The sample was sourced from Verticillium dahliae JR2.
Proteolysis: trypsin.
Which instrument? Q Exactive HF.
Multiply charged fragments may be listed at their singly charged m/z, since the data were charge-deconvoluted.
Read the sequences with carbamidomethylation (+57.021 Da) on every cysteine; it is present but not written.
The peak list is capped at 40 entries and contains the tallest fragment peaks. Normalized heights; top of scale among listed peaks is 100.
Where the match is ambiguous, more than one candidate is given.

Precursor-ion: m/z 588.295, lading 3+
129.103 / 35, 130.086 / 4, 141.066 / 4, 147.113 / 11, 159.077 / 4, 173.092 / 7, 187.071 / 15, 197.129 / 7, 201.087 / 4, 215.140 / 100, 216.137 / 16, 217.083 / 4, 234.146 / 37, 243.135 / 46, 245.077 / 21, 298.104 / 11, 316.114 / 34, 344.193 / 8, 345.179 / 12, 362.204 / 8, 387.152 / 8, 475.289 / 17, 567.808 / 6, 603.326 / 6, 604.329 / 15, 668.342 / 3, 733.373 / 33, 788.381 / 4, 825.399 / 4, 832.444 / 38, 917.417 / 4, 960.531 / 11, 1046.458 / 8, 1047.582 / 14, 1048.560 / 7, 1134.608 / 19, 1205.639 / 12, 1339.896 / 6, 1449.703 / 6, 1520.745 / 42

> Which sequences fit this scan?
LEADEASSKVEELQSK
Chance of being right: 0.99

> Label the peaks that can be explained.
y(1)	147.113
y(2)	234.146
y(3)	362.204
y(4)	475.289
y(5)	604.329
y(6)	733.373
y(7)	832.444
y(8)	960.531
y(9)	1047.582
y(10)	1134.608
y(10)++	567.808
y(11)	1205.639
y(11)++	603.326
y(13)	1449.703
y(14)	1520.745
y(15)++	825.399
b(2)	243.135
y(1)-H2O	129.103
y(1)-NH3	130.086
y(2)-H2O	216.137
y(3)-H2O	344.193
y(3)-NH3	345.179
y(3)-NH3++	173.092
a(2)	215.140
internal-AS-H2O	141.066
internal-AS	159.077
internal-AD	187.071
internal-EA	201.087
internal-DE-CO	217.083
internal-DE	245.077
internal-EAD-H2O	298.104
internal-EAD	316.114
internal-ADEA	387.152

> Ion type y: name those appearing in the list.
y1, y2, y3, y4, y5, y6, y7, y8, y9, y10, y11, y13, y14 and y15.